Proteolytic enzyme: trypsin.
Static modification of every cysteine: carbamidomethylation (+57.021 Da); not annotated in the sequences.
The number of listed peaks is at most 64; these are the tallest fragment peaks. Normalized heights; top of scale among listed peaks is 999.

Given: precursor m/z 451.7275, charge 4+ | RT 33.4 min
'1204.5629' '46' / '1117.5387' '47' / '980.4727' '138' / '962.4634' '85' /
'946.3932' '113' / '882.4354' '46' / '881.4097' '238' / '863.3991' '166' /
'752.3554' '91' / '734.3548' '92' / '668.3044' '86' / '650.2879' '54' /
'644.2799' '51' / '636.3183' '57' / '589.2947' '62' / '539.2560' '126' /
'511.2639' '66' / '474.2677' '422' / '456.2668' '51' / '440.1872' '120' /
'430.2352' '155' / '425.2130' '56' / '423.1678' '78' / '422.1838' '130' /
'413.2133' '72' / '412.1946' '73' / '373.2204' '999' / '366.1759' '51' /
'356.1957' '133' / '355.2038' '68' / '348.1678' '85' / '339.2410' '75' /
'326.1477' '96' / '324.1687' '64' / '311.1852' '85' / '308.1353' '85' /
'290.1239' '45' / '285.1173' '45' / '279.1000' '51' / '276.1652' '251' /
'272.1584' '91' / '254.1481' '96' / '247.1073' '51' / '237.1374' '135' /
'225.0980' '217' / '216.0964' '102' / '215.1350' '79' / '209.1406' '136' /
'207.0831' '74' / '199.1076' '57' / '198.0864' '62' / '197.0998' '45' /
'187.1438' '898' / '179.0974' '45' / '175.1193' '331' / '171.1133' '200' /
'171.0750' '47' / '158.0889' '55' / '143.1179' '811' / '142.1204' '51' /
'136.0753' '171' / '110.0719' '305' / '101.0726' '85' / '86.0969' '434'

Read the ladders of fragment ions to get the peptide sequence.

The neutral mass is 1802.881 Da for the 4+ precursor at m/z 451.7275.

y-ion ladder, read starting at the C-terminus, from H2O plus a proton (19.018):
y1 175.1193: +156.1015 = R
y2 276.1652: +101.0459 = T
y3 373.2204: +97.0552 = P
y4 474.2677: +101.0473 = T
y5 589.2947: +115.0270 = D
y6 752.3554: +163.0607 = Y
y7 881.4097: +129.0543 = E
y8 980.4727: +99.0630 = V
y9 1117.5387: +137.0660 = H
y10 1204.5629: +87.0242 = S
Gap from the last y ion to MH+: 599.33 = a gap of unknown composition

b series, reading in from the N-terminus, initial value a proton (1.007):
b2 171.1133: +170.1060 = a mass that would fit A + V, or G + L/I
b3 272.1584: +101.0451 = T

From b 272.1584, y 1204.5629 and the neutral mass: 328.17 = a gap of unknown composition

Result: {170.1060}T{328.17}SHVEYDTPTR, incomplete where a mass is shown.

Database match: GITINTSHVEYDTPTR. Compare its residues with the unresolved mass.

170.1060: GI, 170.106 by calculation
328.17: INT, 328.175 by calculation
Total: 1802.880 Da calculated, 1802.881 Da from the precursor.

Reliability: 99%
Marked peaks: 175.12 -> y1 | 276.17 -> y2 | 373.22 -> y3 | 474.27 -> y4 | 589.29 -> y5 | 752.36 -> y6 | 881.41 -> y7 | 980.47 -> y8 | 1117.54 -> y9 | 1204.56 -> y10 | 171.11 -> b2 | 272.16 -> b3 | 355.20 -> y3-H2O | 356.20 -> y3-NH3 | 734.35 -> y6-H2O | 863.40 -> y7-H2O | 962.46 -> y8-H2O | 254.15 -> b3-H2O | 143.12 -> a2 | 187.14 -> int(IT-CO) | 197.10 -> int(SH-CO) | 198.09 -> int(NT-H2O) | 199.11 -> int(TP) | 209.14 -> int(HV-CO) | 215.14 -> int(IT) | 216.10 -> int(NT) | 225.10 -> int(SH) | 237.14 -> int(HV) | 279.10 -> int(YD) | 308.14 -> int(TSH-H2O) | 324.17 -> int(SHV) | 326.15 -> int(TSH) | 348.17 -> int(HVE-H2O) | 366.18 -> int(HVE) | 425.21 -> int(TSHV) | 430.24 -> int(TINT) | 440.19 -> int(NTSH) | 86.10 -> imm(L/I) | 110.07 -> imm(H) | 136.08 -> imm(Y)